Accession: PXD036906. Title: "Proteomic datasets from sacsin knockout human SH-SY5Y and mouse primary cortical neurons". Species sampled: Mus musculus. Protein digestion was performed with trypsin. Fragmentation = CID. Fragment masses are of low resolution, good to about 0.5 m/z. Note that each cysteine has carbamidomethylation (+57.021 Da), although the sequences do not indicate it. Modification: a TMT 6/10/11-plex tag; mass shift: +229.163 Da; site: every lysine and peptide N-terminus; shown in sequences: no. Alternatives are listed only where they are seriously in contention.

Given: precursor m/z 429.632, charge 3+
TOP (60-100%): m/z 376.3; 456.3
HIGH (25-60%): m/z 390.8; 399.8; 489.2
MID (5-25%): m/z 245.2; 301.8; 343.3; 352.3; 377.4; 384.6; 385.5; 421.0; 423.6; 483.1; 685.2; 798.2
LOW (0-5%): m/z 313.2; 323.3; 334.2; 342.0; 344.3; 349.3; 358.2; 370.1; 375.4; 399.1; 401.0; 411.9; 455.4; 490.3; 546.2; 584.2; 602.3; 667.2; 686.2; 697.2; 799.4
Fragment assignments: y1 at 376.3; y2 at 489.2; y2^2+ at 245.2; y3 at 602.3; y3^2+ at 301.8; y4^2+ at 352.3; b3 at 584.2; b4 at 685.2; b5 at 798.2; b5^2+ at 399.8; b5-H2O^2+ at 390.8; b2 or b6^2+ at 456.3; prec-H2O^3+ at 423.6; y1 iso1 at 377.4; y2 iso1 at 490.3; b4 iso1 at 686.2; b5 iso1 at 799.4
Top candidate: LLQTILK
Confidence: possible
Alternatives: LIQTLIK - unlikely; ALGITLIK - unlikely
Measured neutral mass: 1285.874 Da